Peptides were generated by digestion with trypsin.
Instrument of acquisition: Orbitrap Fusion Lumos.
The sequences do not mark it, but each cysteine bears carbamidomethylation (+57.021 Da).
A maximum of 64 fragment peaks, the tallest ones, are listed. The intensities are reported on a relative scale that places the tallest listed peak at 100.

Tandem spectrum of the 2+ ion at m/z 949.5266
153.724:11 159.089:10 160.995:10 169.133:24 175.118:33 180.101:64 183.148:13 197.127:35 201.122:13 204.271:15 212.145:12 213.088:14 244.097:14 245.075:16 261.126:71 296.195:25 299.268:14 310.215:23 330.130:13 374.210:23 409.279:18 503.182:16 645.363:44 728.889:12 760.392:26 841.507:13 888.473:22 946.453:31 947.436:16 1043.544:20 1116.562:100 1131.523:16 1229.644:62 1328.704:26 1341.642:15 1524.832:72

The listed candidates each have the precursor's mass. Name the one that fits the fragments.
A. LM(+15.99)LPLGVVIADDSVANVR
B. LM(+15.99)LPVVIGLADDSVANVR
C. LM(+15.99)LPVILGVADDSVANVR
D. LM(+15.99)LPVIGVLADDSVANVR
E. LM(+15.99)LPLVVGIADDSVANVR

It is B, LM(+15.99)LPVVIGLADDSVANVR. For the b and y ions, the match counts are 7 for A, 10 for B, 8 for C, 8 for D and 8 for E.

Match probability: 0.99
Interpreted peaks:
175.118: y1
197.127: b2-CH4SO
261.126: b2
296.195: int PVV
374.210: b3
409.279: int LPVV
645.363: y6
760.392: y7
946.453: y9
1116.562: y11
1229.644: y12
1328.704: y13
1524.832: y15